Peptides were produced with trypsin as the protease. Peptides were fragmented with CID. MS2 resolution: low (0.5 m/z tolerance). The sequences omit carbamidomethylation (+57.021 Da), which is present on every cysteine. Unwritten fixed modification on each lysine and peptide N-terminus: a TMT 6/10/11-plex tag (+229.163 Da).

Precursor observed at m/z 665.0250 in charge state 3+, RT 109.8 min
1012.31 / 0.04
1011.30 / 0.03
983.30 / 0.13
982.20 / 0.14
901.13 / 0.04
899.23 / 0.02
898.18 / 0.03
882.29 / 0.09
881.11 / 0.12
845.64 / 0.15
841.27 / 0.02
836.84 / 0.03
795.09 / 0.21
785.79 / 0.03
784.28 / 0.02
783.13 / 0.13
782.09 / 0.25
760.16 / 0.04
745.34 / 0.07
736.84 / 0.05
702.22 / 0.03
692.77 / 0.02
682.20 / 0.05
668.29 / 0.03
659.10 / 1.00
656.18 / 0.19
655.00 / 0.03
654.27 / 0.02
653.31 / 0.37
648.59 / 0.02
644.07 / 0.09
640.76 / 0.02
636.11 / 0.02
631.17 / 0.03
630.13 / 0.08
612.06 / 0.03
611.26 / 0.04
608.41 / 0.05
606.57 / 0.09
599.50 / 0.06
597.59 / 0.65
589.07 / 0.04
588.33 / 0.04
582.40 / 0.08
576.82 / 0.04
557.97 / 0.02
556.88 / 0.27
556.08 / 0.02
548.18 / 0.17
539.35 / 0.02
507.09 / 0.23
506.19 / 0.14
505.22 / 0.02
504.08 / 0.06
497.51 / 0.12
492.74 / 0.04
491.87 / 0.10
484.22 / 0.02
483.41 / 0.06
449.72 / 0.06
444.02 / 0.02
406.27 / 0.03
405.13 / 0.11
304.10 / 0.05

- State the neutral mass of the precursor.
  It comes to 1992.053 Da, via (m/z − 1.00728) × 3.

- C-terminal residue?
  Arginine (R)

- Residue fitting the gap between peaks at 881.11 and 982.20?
  The match is threonine (T): gap 101.09, residue mass 101.05.

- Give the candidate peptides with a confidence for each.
  ITWPNGLTVDYVTER
Estimated confidence: firm, 99%

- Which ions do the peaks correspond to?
  659.10: precursor-18(3+) | 597.59: b9-18(2+) | 556.88: b8(2+) | 782.09: y6 | 795.09: b12(2+) | 548.18: y9(2+) | 845.64: b13(2+) | 982.20: y8 | 506.19: b7(2+) | 783.13: y6 13C | 881.11: y7 | 405.13: y3 | 491.87: y8(2+) | 606.57: b9(2+) | 630.13: b3 | 745.34: b11(2+) | 504.08: y4 | 304.10: y2 | 682.20: y12(2+) | 1011.30: b7 | 898.18: b6 | 406.27: y3 13C | 631.17: b3 13C | 841.27: b5 | 444.02: b2 | 505.22: y4 13C | 899.23: b6 13C

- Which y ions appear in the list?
  y2, y3, y4, y6, y7, y8, y9 and y12.

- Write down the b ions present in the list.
  b2, b3, b5, b6, b7, b8, b9, b11, b12 and b13.

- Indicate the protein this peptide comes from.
  Prolow-density lipoprotein receptor-related protein 1 (Lrp1, Q91ZX7), residues 3189 to 3203.

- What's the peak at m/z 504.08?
  At m/z 504.08 the ion is y4, which denotes the last 4 residues (VTER), charge 1+.